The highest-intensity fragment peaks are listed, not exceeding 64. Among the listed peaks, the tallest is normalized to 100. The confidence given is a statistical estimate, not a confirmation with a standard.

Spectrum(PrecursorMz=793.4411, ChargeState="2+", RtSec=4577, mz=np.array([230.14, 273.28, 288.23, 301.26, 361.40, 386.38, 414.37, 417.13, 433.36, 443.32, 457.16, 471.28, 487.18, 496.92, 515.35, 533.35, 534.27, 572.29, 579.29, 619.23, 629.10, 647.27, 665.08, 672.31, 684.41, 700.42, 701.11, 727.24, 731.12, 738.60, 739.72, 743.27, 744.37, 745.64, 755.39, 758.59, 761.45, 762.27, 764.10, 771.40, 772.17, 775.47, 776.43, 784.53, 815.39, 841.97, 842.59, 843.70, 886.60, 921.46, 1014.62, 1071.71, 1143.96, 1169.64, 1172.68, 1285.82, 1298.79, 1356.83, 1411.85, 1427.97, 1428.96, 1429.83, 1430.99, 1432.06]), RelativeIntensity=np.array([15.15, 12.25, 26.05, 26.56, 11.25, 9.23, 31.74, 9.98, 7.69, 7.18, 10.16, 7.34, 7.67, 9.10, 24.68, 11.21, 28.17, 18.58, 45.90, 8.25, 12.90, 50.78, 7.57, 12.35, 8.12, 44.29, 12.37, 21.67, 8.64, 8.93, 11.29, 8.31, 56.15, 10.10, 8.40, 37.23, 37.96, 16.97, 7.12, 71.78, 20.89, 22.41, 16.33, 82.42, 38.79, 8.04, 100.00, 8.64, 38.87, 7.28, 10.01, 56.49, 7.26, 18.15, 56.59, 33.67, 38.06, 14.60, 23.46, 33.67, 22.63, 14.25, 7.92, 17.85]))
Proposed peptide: (tmt)-ALTGQAAPTEELR, probability 99%
Precursor mass error: +0.1 ppm
Share of listed intensity explained: 61%
Organism: Paratrimastix pyriformis
Neutral mass: 1584.868 Da
Order taken from the database: T9-E10
Assignments:
| m/z | ion |
|---|---|
| 288.23 | y2 |
| 417.13 | y3 |
| 647.27 | y5 |
| 744.37 | y6 |
| 815.39 | y7 |
| 886.60 | y8 |
| 1014.62 | y9 |
| 1071.71 | y10 |
| 1172.68 | y11 |
| 1285.82 | y12 |
| 301.26 | b1 |
| 414.37 | b2 |
| 515.35 | b3 |
| 572.29 | b4 |
| 700.42 | b5 |
| 771.40 | b6 |
| 842.59 | b7 |
| 1169.64 | b10 |
| 1298.79 | b11 |
| 1411.85 | b12 |
| 921.46 | b8-H2O |
| 273.28 | a1 |
| 386.38 | a2 |
| 487.18 | a3 |
| 784.53 | prec-H2O(2+) |
| 843.70 | b7 M+1 |

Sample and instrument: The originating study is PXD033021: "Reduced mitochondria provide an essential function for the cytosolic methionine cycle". Material from Paratrimastix pyriformis was analysed. The sample: material: cells; tmt channels: differential centrifugation subcellular fractions (LOPIT). Protein digestion was performed with trypsin. Instrument: Orbitrap Fusion; fragmentation: CID. Fragment masses are of low resolution, good to about 0.5 m/z.